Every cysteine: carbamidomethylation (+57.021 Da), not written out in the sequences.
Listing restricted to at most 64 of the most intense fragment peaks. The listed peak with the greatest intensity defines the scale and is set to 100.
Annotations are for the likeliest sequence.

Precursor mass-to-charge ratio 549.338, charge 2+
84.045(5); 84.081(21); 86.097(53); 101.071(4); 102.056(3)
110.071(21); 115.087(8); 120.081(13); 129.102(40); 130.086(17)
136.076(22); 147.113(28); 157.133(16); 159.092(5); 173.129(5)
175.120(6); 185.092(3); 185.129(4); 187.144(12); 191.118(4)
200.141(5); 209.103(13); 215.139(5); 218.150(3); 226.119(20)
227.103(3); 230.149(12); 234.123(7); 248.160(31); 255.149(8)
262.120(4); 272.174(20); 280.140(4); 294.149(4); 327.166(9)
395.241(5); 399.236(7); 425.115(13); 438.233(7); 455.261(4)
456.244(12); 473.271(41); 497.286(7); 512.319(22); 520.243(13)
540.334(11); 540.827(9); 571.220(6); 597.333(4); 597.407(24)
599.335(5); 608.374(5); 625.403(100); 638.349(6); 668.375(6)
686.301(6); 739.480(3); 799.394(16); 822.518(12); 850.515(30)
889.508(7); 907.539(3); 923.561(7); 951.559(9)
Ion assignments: 147.113 [y1+] | 248.160 [y2+] | 473.271 [y4+] | 399.236 [b3+] | 512.319 [b4+] | 625.403 [b5+] | 850.515 [b7+] | 951.559 [b8+] | 129.102 [y1-H2O+] | 130.086 [y1-NH3+] | 230.149 [y2-H2O+] | 455.261 [y4-H2O+] | 456.244 [y4-NH3+] | 923.561 [y8-H2O+] | 608.374 [b5-NH3+] | 597.407 [a5+] | 822.518 [a7+] | 540.334 [precursor-H2O++] | 540.827 [precursor-NH3++] | 226.119 [PQ internal] | 327.166 [PQT internal] | 84.045 [imm. E-H2O] | 84.081 [imm. K-NH3] | 86.097 [imm. L/I] | 101.071 [imm. Q] | 102.056 [imm. E]
Best candidate: RIELIPQTK
Certainty: very high, 99%
Chemical formula: C49H88N14O14; Calculated monoisotopic mass: 1096.6604 Da; Bond coverage: 5 of 8; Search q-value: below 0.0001; From protein: Glycoside hydrolase 131 catalytic N-terminal domain-containing protein (SMACR_01885, A0A8S8ZTE9); Residues: 97-105; Species: Sordaria macrospora

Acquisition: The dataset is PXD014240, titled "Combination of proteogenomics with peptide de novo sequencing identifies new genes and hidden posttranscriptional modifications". Sample source (organism): Sordaria macrospora. Experimental condition: strain: R19027 (wild type); genotype: wild type; genome: PRJNA391581; material: mycelium; time: 7 days; medium: BMM liquid medium; method: trypsin digestion, pH 8. The proteins were cleaved with trypsin.